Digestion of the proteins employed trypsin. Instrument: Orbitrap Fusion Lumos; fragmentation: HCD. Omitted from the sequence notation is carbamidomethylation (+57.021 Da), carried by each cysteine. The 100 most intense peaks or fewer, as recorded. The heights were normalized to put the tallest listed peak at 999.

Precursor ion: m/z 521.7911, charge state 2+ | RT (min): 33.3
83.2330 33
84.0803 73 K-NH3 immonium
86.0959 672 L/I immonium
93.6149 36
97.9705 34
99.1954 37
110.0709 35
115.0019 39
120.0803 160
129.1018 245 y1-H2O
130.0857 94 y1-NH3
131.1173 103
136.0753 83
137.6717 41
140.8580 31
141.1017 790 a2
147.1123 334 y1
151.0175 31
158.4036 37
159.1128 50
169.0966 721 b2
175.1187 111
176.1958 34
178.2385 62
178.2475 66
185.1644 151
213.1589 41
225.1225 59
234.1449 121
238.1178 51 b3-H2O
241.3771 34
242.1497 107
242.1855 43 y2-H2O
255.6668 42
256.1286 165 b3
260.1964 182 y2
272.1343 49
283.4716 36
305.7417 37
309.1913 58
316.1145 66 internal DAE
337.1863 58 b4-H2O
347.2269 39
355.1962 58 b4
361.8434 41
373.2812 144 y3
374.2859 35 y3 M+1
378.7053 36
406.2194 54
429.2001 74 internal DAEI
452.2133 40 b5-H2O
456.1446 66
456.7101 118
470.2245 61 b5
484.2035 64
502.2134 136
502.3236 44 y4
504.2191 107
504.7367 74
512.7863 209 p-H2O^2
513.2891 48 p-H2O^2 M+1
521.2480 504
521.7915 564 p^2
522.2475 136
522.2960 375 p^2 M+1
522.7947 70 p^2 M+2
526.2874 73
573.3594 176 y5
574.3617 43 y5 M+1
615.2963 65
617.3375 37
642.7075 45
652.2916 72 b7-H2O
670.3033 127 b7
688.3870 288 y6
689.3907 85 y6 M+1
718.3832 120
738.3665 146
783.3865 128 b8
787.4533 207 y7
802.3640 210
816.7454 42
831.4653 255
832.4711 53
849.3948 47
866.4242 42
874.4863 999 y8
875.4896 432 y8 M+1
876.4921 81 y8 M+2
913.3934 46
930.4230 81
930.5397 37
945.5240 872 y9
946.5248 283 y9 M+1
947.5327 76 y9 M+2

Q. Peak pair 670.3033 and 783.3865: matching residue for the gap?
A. The residue matching the gap of 113.0832 is leucine or isoleucine (L/I), residue mass 113.0841.

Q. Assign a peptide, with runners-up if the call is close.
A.
1. PASVDAEILK [secure, 99%]

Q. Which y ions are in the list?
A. y1, y2, y3, y4, y5, y6, y7, y8 and y9.